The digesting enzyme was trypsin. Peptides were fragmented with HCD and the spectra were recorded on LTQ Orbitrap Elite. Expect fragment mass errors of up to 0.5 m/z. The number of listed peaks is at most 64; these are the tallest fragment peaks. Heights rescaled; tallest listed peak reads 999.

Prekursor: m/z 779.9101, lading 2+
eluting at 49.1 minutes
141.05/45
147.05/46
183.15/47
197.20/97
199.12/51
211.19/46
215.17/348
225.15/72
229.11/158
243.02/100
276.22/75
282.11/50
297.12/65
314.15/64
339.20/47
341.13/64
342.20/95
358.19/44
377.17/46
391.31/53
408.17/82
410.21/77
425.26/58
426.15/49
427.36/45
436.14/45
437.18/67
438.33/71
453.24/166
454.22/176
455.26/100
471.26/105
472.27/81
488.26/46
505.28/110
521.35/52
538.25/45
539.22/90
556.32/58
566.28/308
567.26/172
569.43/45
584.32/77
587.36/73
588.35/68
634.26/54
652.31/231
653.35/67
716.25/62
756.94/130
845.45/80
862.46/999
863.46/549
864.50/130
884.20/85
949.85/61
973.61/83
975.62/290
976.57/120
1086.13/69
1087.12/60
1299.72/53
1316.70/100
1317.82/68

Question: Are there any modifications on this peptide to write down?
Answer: Modifications to report: none.

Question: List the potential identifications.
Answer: EIGGNIIPIFNDEK (0.99)

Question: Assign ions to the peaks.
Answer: y7 862.46; y7 isotope 863.46; a2 215.17; b6-H2O 566.28; y8 975.62; y5 652.31; b5-NH3 454.22; b5-H2O 453.24; y8 isotope 976.57; y4 505.28; b5 471.26; b2 243.02; y12 1316.70; y7-NH3 845.45; b6 584.32; y2 276.22; b2-H2O 225.15; y12 isotope 1317.82; y5 isotope 653.35; a6 556.32; y5-H2O 634.26; y3 391.31; y12-NH3 1299.72; b3-H2O 282.11; b4-H2O 339.20; y1 147.05

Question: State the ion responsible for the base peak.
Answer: m/z 862.46 = y7; the last 7 residues (PIFNDEK), charge 1+.

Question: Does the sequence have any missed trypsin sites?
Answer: No missed cleavages.